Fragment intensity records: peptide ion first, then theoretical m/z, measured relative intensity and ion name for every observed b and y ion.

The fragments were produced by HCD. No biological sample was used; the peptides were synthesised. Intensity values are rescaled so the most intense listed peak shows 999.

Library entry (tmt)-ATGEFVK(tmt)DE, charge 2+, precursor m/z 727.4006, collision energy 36
- 1153.594/270 = y8
- 1052.546/200 = y7
- 995.525/60 = y6
- 866.482/240 = y5
- 834.456/340 = b6
- 735.387/450 = b5
- 719.414/260 = y4
- 653.874/999 = b8(2+)
- 620.345/440 = y3
- 596.361/340 = b7(2+)
- 588.319/450 = b4
- 459.276/80 = b3
- 402.255/240 = b2
- 301.207/490 = b1

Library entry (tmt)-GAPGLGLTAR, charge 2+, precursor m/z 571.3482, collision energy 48
- 896.540/20 = b8
- 855.505/40 = y9
- 795.493/80 = b7
- 784.468/180 = y8
- 687.415/70 = y7
- 682.409/679 = b6
- 630.393/40 = y6
- 625.387/290 = b5
- 517.309/90 = y5
- 512.303/769 = b4
- 460.288/40 = y4
- 455.282/60 = b3
- 358.229/909 = b2
- 347.204/90 = y3
- 287.192/829 = b1
- 246.156/190 = y2
- 175.119/999 = y1

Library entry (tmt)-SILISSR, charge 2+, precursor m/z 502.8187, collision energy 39
- 743.486/200 = b5
- 688.435/130 = y6
- 656.454/430 = b4
- 575.351/260 = y5
- 543.370/999 = b3
- 462.267/110 = y4
- 430.286/559 = b2
- 349.183/110 = y3
- 317.202/330 = b1
- 262.151/80 = y2
- 175.119/659 = y1

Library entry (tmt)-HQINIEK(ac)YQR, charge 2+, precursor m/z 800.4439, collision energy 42
- 1233.659/140 = y9
- 1134.647/40 = b7
- 1105.600/130 = y8
- 992.516/120 = y7
- 964.541/160 = b6
- 878.473/90 = y6
- 835.499/140 = b5
- 765.389/80 = y5
- 722.415/440 = b4
- 636.346/380 = y4
- 608.372/210 = b3
- 495.288/729 = b2
- 466.241/140 = y3
- 418.253/40 = b5(2+)
- 367.229/999 = b1
- 303.178/140 = y2
- 175.119/669 = y1

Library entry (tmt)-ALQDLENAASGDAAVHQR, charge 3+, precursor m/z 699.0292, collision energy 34
- 1325.619/10 = y13
- 1196.577/50 = y12
- 1155.621/30 = b9
- 1084.584/80 = b8
- 1082.534/60 = y11
- 1013.547/160 = b7
- 1011.497/230 = y10
- 940.460/440 = y9
- 899.504/350 = b6
- 853.427/260 = y8
- 796.406/80 = y7
- 770.461/390 = b5
- 681.379/260 = y6
- 657.377/999 = b4
- 610.342/130 = y5
- 542.350/200 = b3
- 541.771/20 = y11(2+)
- 539.305/130 = y4
- 506.252/50 = y10(2+)
- 470.733/70 = y9(2+)
- 440.236/210 = y3
- 427.217/50 = y8(2+)
- 414.291/200 = b2
- 398.707/10 = y7(2+)
- 341.193/60 = y6(2+)
- 305.675/20 = y5(2+)
- 303.178/120 = y2
- 301.207/70 = b1
- 270.156/10 = y4(2+)
- 220.622/40 = y3(2+)
- 175.119/80 = y1

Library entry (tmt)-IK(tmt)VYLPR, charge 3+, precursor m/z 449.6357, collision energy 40
- 1004.645/30 = y6
- 962.644/80 = b4
- 799.581/40 = b3
- 700.512/40 = b2
- 647.388/200 = y5
- 548.319/220 = y4
- 538.368/180 = b5(2+)
- 502.826/210 = y6(2+)
- 481.826/989 = b4(2+)
- 400.294/999 = b3(2+)
- 385.256/120 = y3
- 350.760/609 = b2(2+)
- 343.254/200 = b1
- 272.172/390 = y2
- 175.119/529 = y1

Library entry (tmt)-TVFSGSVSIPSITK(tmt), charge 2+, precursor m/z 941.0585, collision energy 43
- 1304.762/20 = y11
- 1217.730/20 = y10
- 1107.625/60 = b9
- 1073.677/20 = y8
- 994.541/330 = b8
- 974.608/60 = y7
- 907.509/190 = b7
- 887.576/60 = y6
- 808.440/440 = b6
- 774.492/859 = y5
- 721.408/200 = b5
- 677.440/80 = y4
- 664.387/190 = b4
- 590.407/120 = y3
- 577.355/360 = b3
- 477.323/440 = y2
- 430.286/709 = b2
- 376.276/500 = y1
- 331.218/999 = b1

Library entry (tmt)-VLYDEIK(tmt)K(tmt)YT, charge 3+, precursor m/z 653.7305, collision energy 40
- 1354.798/70 = y7
- 997.645/50 = y4
- 962.540/160 = b6
- 849.456/370 = b5
- 815.976/320 = y9(2+)
- 759.434/190 = y8(2+)
- 720.413/709 = b4
- 677.903/80 = y7(2+)
- 660.402/170 = b7(2+)
- 640.387/260 = y3
- 620.389/679 = y6(2+)
- 605.386/230 = b3
- 555.868/160 = y5(2+)
- 499.326/130 = y4(2+)
- 442.323/519 = b2
- 329.239/999 = b1

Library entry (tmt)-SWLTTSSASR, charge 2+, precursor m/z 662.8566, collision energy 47
- 1008.511/40 = y9
- 905.493/30 = b6
- 822.432/100 = y8
- 818.461/90 = b5
- 717.413/230 = b4
- 709.348/160 = y7
- 616.366/609 = b3
- 608.300/100 = y6
- 507.252/140 = y5
- 503.282/839 = b2
- 420.220/150 = y4
- 333.188/110 = y3
- 317.202/999 = b1
- 262.151/130 = y2
- 175.119/959 = y1

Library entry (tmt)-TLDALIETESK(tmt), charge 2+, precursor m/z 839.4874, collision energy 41
- 1347.757/30 = y10
- 1302.699/20 = b10
- 1234.673/50 = y9
- 1215.667/30 = b9
- 1119.646/130 = y8
- 1086.624/40 = b8
- 1048.609/80 = y7
- 985.577/150 = b7
- 935.525/170 = y6
- 856.534/200 = b6
- 822.441/230 = y5
- 743.450/529 = b5
- 693.398/250 = y4
- 630.366/569 = b4
- 592.350/120 = y3
- 560.327/150 = y8(2+)
- 559.329/999 = b3
- 463.308/310 = y2
- 444.302/140 = b2
- 376.276/200 = y1
- 331.218/340 = b1

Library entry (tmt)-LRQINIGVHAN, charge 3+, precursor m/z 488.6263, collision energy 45
- 1024.646/150 = b7
- 967.625/20 = b6
- 854.541/100 = b5
- 740.498/20 = b4
- 627.414/10 = b3
- 562.361/60 = b8(2+)
- 512.827/999 = b7(2+)
- 484.316/190 = b6(2+)
- 427.774/679 = b5(2+)
- 370.753/40 = b4(2+)
- 343.254/50 = b1
- 341.157/40 = y3
- 314.211/50 = b3(2+)
- 250.181/40 = b2(2+)
- 204.098/50 = y2
- 133.061/190 = y1

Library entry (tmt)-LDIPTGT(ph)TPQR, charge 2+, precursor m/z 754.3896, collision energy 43
- 769.466/40 = b5
- 668.418/20 = b4
- 571.365/220 = b3
- 501.278/50 = y4
- 458.281/999 = b2
- 400.230/130 = y3
- 343.254/200 = b1
- 303.178/20 = y2
- 175.119/220 = y1

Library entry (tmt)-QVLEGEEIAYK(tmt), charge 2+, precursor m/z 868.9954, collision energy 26
- 1379.762/490 = y10
- 1361.715/310 = b10
- 1280.694/629 = y9
- 1198.652/440 = b9
- 1167.609/460 = y8
- 1127.615/380 = b8
- 1038.567/809 = y7
- 1014.531/470 = b7
- 981.545/180 = y6
- 885.488/310 = b6
- 852.503/310 = y5
- 756.445/170 = b5
- 723.460/340 = y4
- 699.424/849 = b4
- 610.376/609 = y3
- 570.381/569 = b3
- 539.339/519 = y2
- 457.297/839 = b2
- 376.276/789 = y1
- 358.229/999 = b1